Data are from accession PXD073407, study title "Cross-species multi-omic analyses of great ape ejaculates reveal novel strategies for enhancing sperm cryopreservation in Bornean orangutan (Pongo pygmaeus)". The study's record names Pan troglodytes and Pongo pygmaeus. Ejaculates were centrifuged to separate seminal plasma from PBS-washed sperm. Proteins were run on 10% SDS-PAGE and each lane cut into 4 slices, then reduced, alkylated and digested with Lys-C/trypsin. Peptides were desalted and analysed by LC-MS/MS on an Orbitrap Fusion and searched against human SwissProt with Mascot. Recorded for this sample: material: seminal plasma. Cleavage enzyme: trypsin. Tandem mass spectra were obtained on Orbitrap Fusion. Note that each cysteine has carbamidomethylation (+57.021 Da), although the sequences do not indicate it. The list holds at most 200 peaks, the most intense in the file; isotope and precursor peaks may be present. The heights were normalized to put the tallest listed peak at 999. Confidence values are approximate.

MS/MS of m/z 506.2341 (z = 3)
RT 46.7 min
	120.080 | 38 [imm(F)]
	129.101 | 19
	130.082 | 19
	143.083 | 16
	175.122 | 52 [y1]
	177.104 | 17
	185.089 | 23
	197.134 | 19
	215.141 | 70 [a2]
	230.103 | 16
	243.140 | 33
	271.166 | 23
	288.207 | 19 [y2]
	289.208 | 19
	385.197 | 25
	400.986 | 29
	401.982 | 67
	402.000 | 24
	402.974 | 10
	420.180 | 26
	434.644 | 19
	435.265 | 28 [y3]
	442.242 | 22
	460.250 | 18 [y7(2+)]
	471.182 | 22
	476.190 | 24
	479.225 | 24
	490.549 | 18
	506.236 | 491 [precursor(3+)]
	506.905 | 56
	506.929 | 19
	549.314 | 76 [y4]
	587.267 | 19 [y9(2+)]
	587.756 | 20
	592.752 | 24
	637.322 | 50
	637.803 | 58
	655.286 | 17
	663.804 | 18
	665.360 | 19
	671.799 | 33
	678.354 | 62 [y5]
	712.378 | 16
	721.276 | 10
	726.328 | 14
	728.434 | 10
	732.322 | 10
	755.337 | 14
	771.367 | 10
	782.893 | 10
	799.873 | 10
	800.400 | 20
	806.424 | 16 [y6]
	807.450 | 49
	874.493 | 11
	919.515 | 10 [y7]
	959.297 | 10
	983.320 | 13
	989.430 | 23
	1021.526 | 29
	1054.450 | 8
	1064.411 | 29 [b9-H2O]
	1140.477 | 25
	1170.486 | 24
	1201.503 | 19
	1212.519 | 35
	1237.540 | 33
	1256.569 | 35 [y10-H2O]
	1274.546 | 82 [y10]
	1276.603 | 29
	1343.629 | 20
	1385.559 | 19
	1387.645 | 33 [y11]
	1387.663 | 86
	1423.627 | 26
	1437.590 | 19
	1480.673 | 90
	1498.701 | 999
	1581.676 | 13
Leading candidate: ELTSELQENFIR plus a calcium ion in place of two protons (+37.947 Da), site not determined
P(correct): 0.90
Species: Pan troglodytes